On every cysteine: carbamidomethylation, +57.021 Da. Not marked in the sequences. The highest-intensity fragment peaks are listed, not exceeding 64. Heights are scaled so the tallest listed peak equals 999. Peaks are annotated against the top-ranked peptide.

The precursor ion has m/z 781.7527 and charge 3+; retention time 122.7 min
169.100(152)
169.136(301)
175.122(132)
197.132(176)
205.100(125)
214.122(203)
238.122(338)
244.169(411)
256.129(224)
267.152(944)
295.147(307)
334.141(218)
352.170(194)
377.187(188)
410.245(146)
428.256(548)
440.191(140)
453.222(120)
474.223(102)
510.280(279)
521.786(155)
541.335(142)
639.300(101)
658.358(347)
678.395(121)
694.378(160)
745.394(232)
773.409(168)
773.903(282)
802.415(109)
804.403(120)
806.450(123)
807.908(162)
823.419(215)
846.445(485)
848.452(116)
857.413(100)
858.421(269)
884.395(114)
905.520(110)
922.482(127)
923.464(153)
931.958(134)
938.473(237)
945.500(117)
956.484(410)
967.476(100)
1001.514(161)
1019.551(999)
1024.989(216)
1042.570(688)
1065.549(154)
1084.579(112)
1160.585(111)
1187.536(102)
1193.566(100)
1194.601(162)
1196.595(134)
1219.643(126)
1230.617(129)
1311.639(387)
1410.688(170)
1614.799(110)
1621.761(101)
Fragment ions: 694.378: y6, 823.419: y7, 922.482: y8, 1019.551: y9, 510.280: y9^2, 1219.643: y11, 857.413: b10, 956.484: b11, 428.256: y4-18, 1001.514: y9-18, 1084.579: y22-17^2, 295.147: b4-18, 352.170: b5-18, 938.473: b11-18, 1193.566: b14-18, 238.122: internal-PAS-18, 256.129: internal-PAS
Assignment: ASGPGLN(deam)TTGVPASLPVEFTIDAK
Confidence: 80%
Precursor neutral mass: 2342.236 Da

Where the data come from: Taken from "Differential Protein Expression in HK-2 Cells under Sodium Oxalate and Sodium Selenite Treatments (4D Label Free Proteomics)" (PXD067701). Sample origin: Homo sapiens. Recorded for this sample: strain: HK-2; material: cells; treatment: sodium oxalate. Enzymatic digestion was performed using trypsin. The measurements used Q Exactive as the mass spectrometer and HCD for fragmentation.